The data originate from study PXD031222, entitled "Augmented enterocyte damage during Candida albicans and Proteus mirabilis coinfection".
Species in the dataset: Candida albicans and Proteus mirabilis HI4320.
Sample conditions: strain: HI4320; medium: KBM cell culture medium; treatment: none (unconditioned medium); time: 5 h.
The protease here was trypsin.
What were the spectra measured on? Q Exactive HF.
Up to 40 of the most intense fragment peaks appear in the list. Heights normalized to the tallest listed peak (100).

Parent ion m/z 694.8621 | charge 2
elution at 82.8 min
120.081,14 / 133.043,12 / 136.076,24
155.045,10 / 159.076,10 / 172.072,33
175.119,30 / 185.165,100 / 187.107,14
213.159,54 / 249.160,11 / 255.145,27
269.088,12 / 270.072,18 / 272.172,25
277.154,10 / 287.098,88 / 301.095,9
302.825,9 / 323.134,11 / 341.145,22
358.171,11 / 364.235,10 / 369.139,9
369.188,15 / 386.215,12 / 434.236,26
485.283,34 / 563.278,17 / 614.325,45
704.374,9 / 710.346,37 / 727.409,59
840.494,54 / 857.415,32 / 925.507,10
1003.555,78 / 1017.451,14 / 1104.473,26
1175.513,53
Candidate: GNDVYLIEVNPR (near certain)
Elemental formula: C61H97N17O20 | Mass error: +0.0 ppm | Share of listed intensity explained: 54% | Organism: Proteus mirabilis | Precursor neutral mass: 1387.710 Da | Residues the ladder does not order: G1-N2
Interpreted peaks: 136.076 Y immonium, 155.045 b2-NH3, 172.072 b2, 175.119 y1, 249.160 internal YL-CO, 255.145 y2-NH3, 269.088 b3-H2O, 270.072 b3-NH3, 272.172 y2, 277.154 internal YL, 287.098 b3, 369.139 b4-NH3, 369.188 y3-NH3, 386.215 y3, 485.283 y4, 614.325 y5, 727.409 y6, 840.494 y7, 1003.555 y8
Probable second peptide in the scan: VIASC(cam)FFEASTR/2 at m/z 694.34, with 213.159 b2, 434.236 y4, 563.278 y5, 710.346 y6, 857.415 y7, 1017.451 y8, 1104.473 y9, 1175.513 y10